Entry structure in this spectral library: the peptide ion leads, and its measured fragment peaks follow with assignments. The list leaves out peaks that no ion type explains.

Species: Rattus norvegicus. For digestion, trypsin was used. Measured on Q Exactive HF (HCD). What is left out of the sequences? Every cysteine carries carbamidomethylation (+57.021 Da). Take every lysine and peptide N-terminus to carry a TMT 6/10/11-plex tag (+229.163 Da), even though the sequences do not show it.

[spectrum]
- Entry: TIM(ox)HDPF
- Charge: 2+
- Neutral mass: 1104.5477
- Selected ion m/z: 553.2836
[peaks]
104.0532; 162 <immonium M>
110.0717; 973 <immonium H>
120.0812; 139 <immonium F>
230.1705; 659 <whole tag>
263.1393; 1000 <y2>
416.3072; 97 <a2>
422.2174; 281 <b5²⁺>
444.3017; 130 <b2>
527.3395; 164 <b3-CH4SO>
591.3316; 159 <b3>
728.4009; 67 <b4>
779.4298; 396 <b5-CH4SO>
843.4233; 186 <b5>
Est. probability: 0.90

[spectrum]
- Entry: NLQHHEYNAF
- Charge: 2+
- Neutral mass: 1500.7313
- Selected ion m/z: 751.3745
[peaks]
110.0717; 771 <immonium H>
136.0761; 47 <immonium Y>
158.0930; 37 <internal NA-CO>
186.0879; 82 <internal NA>
230.1705; 132 <whole tag>
237.1232; 39 <y2>
239.1149; 40 <internal HE-CO>
249.0981; 55 <internal HE-H2O>
267.1085; 201 <internal HE>
275.1256; 48 <internal HH>
278.1139; 82 <internal YN>
344.2142; 109 <b1>
349.1518; 59 <internal YNA>
389.1447; 78 <internal EYN-H2O>
407.1561; 46 <internal EYN>
430.2409; 401 <b5²⁺>
457.2977; 122 <b2>
478.1944; 40 <internal EYNA>
486.2526; 51 <b6-NH3²⁺>
494.7623; 1000 <b6²⁺>
544.2142; 77 <internal HEYN>
557.3652; 62 <a3>
576.2947; 350 <b7²⁺>
585.3573; 539 <b3>
624.3129; 44 <b8-H2O²⁺>
624.8069; 71 <b8-NH3²⁺>
633.3163; 695 <b8²⁺>
660.3215; 36 <b9-NH3²⁺>
668.8344; 407 <b9²⁺>
694.4217; 174 <a4>
722.4160; 973 <b4>
742.3649; 69 <prec-H2O²⁺>
742.8609; 190 <prec-NH3²⁺>
763.3058; 36 <y6-NH3>
780.3304; 125 <y6>
831.4788; 44 <a5>
859.4752; 181 <b5>
917.3886; 40 <y7>
988.5139; 113 <b6>
Est. probability: 0.99

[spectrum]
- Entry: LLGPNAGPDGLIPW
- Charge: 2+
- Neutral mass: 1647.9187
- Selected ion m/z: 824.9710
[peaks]
183.1490; 18 <internal IP-CO>
205.0974; 88 <y1>
211.1439; 23 <internal IP>
213.0872; 22 <internal PD>
230.1708; 57 <whole tag>
268.1667; 16 <internal LGP>
270.1082; 121 <internal GPD>
302.1504; 1000 <y2>
327.1299; 53 <internal GPDG>
343.2543; 36 <b1>
415.2372; 18 <y3>
456.3365; 42 <b2>
513.3588; 46 <b3>
724.4557; 82 <b5>
795.4946; 110 <b6>
835.4927; 23 <b7-NH3>
852.5150; 146 <b7>
1064.5916; 60 <b9>
1121.6080; 95 <b10>
1206.7051; 56 <a11>
1234.7040; 196 <b11>
1347.7924; 135 <b12>
Est. probability: 0.99